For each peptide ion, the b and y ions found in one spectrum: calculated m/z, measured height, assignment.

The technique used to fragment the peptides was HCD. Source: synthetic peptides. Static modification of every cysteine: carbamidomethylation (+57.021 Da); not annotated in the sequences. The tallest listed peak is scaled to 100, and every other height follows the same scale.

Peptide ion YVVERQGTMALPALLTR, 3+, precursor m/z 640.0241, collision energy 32
670.425/100 y6;
828.467/55 y15^2;
335.716/27 y6^2;
1135.556/20 b10;
573.372/12 y5;
263.139/12 b2;
1248.641/9 b11;
778.932/9 y14^2;
933.479/8 b8;
502.335/8 y4;
783.509/7 y7;
854.546/7 y8;
878.001/7 y16^2;
175.119/6 y1;
389.251/5 y3;
1064.519/5 b9;
714.411/4 y13^2;
532.763/4 b9^2;
985.586/3 y9;
467.243/2 b8^2;
568.282/2 b10^2;
647.351/2 b5;
276.167/1 y2;
832.431/1 b7;
872.477/1 b16^2

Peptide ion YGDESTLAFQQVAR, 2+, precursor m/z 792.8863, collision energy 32
819.447/100 y7;
748.410/65 y6;
336.119/46 b3;
932.531/45 y8;
1033.579/35 y9;
1120.611/33 y10;
601.342/26 y5;
175.119/23 y1;
473.283/17 y4;
246.156/16 y2;
465.162/13 b4;
221.092/12 b2;
345.224/9 y3;
1249.654/9 y11;
1421.702/7 y13;
1364.680/3 y12

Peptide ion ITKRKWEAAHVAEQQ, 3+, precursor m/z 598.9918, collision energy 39
611.346/100 b10^2;
147.076/38 y1;
660.880/22 b11^2;
696.399/14 b12^2;
1084.626/9 b9;
542.817/8 b9^2;
760.920/8 b13^2;
942.552/4 b7;
1013.589/4 b8;
1221.685/3 b10;
507.298/3 b8^2;
627.430/3 b5;
824.950/2 b14^2;
275.135/2 y2;
499.335/2 b4;
215.139/2 b2;
813.509/1 b6;
314.219/1 b5^2;
471.780/1 b7^2;
407.258/1 b6^2